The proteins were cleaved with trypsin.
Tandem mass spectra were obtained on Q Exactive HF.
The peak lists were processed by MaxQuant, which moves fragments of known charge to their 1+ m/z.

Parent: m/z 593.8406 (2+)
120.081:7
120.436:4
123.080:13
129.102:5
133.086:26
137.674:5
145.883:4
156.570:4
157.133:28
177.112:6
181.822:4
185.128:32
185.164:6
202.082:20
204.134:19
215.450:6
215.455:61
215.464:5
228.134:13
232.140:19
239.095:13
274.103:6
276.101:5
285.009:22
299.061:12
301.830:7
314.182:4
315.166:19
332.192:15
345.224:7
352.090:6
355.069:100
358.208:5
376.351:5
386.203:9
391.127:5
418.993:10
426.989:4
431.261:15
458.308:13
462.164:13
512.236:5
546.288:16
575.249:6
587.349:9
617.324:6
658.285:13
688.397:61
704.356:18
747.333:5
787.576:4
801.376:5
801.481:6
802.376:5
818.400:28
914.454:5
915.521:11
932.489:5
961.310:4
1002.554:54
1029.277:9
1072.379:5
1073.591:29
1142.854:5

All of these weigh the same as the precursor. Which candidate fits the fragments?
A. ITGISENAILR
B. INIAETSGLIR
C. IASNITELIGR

IASNITELIGR, choice C. Matched b and y ions per candidate: 3 for A, 3 for B and 11 for C.

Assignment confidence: 0.99
Explained peaks: {"157.133": "a2", "185.128": "b2", "232.140": "y2", "315.166": "int(SNI)", "345.224": "y3", "358.208": "a4", "386.203": "b4", "458.308": "y4", "587.349": "y5", "688.397": "y6", "801.481": "y7", "915.521": "y8", "1002.554": "y9", "1073.591": "y10"}